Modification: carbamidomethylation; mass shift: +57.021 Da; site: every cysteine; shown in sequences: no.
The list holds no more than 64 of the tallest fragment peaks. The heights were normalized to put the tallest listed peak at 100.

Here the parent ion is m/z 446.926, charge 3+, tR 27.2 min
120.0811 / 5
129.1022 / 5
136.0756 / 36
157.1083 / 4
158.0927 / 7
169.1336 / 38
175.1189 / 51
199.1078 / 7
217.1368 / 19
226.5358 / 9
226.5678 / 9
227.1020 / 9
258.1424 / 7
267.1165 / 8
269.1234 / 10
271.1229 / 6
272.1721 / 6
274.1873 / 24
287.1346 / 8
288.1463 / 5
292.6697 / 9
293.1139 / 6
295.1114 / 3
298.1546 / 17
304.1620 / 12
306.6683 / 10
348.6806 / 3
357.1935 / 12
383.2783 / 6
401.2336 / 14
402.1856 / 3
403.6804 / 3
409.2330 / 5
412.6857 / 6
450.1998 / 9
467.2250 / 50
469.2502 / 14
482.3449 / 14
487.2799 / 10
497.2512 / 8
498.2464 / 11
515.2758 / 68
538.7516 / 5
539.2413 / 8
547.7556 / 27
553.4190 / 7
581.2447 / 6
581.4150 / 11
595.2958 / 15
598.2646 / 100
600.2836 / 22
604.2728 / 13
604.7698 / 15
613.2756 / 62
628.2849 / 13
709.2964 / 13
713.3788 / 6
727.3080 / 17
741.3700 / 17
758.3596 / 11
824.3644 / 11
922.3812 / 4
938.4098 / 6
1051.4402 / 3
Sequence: RLIVVYGEHPR
Conf.: confident
Calculated monoisotopic mass: 1337.7568 Da | Explained intensity: 20% | From protein: Iron-only hydrogenase maturation protein HydG (Ferpe_0289, H9UA87) | Residues: 136-146 | Order not fixed by the main ion series: R1-I3, G7-E8
Ions assigned: 175.1189 y1 | 136.0756 imm(Y) | 298.1546 y5++ | 595.2958 y5 | 482.3449 b4 | 581.4150 b5 | 758.3596 y6 | 158.0927 y1-NH3 | 553.4190 a5 | 272.1721 y2 | 383.2783 b3 | 409.2330 y3 | 157.1083 y1-H2O
Likely co-fragmented peptide: LMRNPEMYER (3+, m/z 446.88): 304.1620 y2 | 401.2336 b3 | 467.2250 y3 | 515.2758 b4 | 598.2646 y4 | 727.3080 y5 | 741.3700 b6 | 824.3644 y6 | 938.4098 y7

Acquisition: Taxonomy: Fervidobacterium pennivorans DSM 9078. Recorded for this sample: strain: DSM 9078; genome: CP003260. Peptides were generated by digestion with trypsin. Mass spectrometer used: Orbitrap Exploris 480.